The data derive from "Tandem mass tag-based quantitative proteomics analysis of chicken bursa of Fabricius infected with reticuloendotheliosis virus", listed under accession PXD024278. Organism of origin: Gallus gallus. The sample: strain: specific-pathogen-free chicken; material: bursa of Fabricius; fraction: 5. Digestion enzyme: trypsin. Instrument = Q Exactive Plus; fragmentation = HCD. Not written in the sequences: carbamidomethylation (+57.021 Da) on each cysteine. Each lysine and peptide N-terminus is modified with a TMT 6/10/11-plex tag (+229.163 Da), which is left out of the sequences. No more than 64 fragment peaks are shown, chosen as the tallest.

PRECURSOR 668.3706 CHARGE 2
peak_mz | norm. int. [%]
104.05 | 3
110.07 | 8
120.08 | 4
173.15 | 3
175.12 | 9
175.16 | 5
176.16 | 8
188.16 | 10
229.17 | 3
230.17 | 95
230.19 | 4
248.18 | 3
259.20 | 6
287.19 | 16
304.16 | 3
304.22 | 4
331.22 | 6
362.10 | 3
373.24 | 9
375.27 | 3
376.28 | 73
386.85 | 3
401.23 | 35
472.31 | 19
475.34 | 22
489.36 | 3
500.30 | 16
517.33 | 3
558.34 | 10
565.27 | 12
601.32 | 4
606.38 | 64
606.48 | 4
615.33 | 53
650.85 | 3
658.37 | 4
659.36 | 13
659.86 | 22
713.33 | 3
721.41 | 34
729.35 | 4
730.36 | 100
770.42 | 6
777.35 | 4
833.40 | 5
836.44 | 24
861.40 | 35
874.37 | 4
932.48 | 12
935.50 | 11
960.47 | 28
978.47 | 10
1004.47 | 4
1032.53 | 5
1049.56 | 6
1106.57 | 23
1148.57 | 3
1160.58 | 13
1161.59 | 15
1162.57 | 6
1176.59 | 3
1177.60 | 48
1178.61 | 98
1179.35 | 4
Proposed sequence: GNVDDMVK
Confidence: firm, 99%
PTMs: only the fixed ones
Elemental formula: C51[13C]8H100N12[15N]2O18S
Error: -0.3 ppm
Cleavages seen: 7 of 7
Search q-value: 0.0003
Observed mass: 1334.727 Da
Order not shown by the fragments: none
Matched peaks:
730.36 → b5
230.17 → whole tag
376.28 → y1
606.38 → y3
615.33 → b4
401.23 → b2
861.40 → b6
721.41 → y4
960.47 → b7
836.44 → y5
475.34 → y2
659.86 → parent-NH3++
472.31 → a3
287.19 → b1
500.30 → b3
659.36 → parent-H2O++
935.50 → y6
373.24 → a2
259.20 → a1
1049.56 → y7
1032.53 → y7-NH3
833.40 → a6
713.33 → b5-NH3
362.10 → int(DDM)
104.05 → Imm-M